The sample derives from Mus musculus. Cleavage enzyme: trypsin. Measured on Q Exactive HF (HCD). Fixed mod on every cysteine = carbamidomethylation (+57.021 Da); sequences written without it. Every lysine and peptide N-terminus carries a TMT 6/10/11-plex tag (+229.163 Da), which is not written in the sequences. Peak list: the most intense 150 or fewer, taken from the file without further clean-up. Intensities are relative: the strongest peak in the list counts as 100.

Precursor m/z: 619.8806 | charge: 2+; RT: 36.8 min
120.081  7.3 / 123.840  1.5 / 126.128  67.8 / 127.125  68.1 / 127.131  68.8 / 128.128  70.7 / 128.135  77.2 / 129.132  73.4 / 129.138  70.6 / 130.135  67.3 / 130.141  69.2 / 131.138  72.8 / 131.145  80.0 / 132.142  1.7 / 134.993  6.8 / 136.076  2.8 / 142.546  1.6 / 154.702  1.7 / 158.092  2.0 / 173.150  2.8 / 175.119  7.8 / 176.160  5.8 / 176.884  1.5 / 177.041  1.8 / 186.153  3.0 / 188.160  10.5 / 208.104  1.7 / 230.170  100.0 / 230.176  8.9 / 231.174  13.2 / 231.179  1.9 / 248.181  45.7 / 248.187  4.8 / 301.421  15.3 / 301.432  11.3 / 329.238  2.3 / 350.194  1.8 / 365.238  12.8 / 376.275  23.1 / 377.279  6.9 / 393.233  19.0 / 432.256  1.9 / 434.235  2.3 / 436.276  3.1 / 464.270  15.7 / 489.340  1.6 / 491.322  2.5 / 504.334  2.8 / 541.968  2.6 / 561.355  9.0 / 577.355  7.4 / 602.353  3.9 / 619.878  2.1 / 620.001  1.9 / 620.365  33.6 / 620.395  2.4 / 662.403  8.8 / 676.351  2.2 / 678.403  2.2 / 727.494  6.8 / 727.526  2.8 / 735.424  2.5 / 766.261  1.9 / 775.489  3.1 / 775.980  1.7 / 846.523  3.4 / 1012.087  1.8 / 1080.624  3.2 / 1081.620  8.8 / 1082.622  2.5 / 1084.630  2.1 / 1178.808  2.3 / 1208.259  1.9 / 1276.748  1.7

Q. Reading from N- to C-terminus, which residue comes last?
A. K, that is, lysine.

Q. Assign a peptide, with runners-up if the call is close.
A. YALTGQK
Reliability: 99%
Other possibilities: none close

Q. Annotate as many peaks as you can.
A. 376.275 -> y1, 504.334 -> y2, 561.355 -> y3, 662.403 -> y4, 775.489 -> y5, 846.523 -> y6, 393.233 -> b1, 464.270 -> b2, 577.355 -> b3, 678.403 -> b4, 735.424 -> b5, 365.238 -> a1, 436.276 -> a2, 619.878 -> parent++, 136.076 -> immonium Y, 230.170 -> cleaved tag, 126.128 -> reporter ion, 127.125 -> reporter ion, 127.131 -> reporter ion, 128.128 -> reporter ion, 128.135 -> reporter ion, 129.132 -> reporter ion, 129.138 -> reporter ion, 130.135 -> reporter ion, 130.141 -> reporter ion, 131.138 -> reporter ion, 131.145 -> reporter ion, 132.142 -> reporter ion 13C, 231.174 -> cleaved tag 13C, 377.279 -> y1 13C